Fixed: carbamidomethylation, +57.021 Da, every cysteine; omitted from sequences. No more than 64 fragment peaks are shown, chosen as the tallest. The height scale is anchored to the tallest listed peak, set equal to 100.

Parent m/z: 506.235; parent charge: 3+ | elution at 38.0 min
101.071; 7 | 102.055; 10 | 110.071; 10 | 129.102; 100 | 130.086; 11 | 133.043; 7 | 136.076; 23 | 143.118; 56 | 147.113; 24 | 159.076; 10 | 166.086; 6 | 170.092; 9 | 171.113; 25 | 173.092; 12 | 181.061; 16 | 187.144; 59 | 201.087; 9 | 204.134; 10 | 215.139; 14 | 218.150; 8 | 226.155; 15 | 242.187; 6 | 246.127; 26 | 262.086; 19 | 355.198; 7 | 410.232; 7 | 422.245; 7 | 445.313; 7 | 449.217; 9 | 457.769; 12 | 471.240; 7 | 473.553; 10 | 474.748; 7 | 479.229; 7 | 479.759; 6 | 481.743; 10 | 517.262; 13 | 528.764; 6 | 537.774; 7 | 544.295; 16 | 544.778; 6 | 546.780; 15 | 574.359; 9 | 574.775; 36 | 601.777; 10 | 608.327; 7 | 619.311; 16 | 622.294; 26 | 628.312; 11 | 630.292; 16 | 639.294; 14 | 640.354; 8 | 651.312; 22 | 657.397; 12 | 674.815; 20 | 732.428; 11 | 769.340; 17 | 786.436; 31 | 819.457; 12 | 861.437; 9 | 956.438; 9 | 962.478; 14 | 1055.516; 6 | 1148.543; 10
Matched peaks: 640.354: y6 | 1055.516: y9 +DHY | 622.294: y11(2+) +ST | 133.043: a1 | 246.127: a2 | 110.071: imm H | 136.076: imm Y
Top candidate: CISTDHYAHGSLR
Match confidence: 0.60
Alternatives: anything else, 0.40

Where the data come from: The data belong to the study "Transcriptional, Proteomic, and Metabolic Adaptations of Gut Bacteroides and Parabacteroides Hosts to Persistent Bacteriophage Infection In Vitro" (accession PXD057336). Digested with trypsin. Instrument used: Orbitrap Exploris 480. Fragmentation used: HCD.